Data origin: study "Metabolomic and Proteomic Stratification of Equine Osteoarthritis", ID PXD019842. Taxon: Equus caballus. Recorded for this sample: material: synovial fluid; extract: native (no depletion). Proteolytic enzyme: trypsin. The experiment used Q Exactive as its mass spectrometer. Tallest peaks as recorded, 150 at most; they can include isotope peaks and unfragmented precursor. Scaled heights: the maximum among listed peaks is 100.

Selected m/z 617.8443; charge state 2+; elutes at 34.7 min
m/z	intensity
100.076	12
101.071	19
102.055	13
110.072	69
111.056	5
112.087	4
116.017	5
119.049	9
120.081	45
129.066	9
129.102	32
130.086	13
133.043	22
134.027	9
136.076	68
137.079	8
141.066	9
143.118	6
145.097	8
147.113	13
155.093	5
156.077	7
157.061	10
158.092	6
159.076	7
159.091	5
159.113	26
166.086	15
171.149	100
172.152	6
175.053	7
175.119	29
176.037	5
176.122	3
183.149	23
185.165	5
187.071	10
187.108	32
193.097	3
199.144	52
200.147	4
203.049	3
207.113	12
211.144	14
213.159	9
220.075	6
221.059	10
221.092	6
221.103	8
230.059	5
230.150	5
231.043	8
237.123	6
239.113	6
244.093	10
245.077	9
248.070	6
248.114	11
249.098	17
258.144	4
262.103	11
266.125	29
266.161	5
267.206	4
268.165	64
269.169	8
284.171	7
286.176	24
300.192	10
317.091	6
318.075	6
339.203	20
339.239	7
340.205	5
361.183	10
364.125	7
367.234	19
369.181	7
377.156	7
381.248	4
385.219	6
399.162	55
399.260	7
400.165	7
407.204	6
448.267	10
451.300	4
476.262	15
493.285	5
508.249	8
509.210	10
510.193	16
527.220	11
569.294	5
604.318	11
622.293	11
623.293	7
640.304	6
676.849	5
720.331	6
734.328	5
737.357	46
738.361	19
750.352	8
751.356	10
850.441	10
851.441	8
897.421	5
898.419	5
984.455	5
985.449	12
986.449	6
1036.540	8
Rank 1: VVSVLPIQHQD, 0.99
PTMs: none
Precursor error: +1.9 ppm
Matched intensity: 46%
Backbone bonds with an ion: 8 of 10
From protein: Immunoglobulin heavy constant mu (IGHM, H9GZQ9)
Protein's organism: Equus caballus
Cleavage: one end was not made by the enzyme
What each peak is:
262.103  y2 +QD
399.162  y3 +H
527.220  y4 +Q
640.304  y5 +I
737.357  y6 +P
369.181  y6(2+)
850.441  y7 +L
1036.540  y9 +SV
199.144  b2 +VV
286.176  b3 +S
244.093  y2-H2O
245.077  y2-NH3
509.210  y4-H2O
510.193  y4-NH3
622.293  y5-H2O
720.331  y6-NH3
268.165  b3-H2O
367.234  b4-H2O
171.149  a2
300.192  int(SVL)
339.203  int(PIQ)
399.260  int(VSVL)
476.262  int(PIQH)
604.318  int(PIQHQ)
101.071  imm. Q
110.072  imm. H
172.152  a2+i
200.147  b2+i
269.169  b3-H2O+i
340.205  int(PIQ)+i
400.165  y3+i
623.293  y5-H2O+i
738.361  y6+i
851.441  y7+i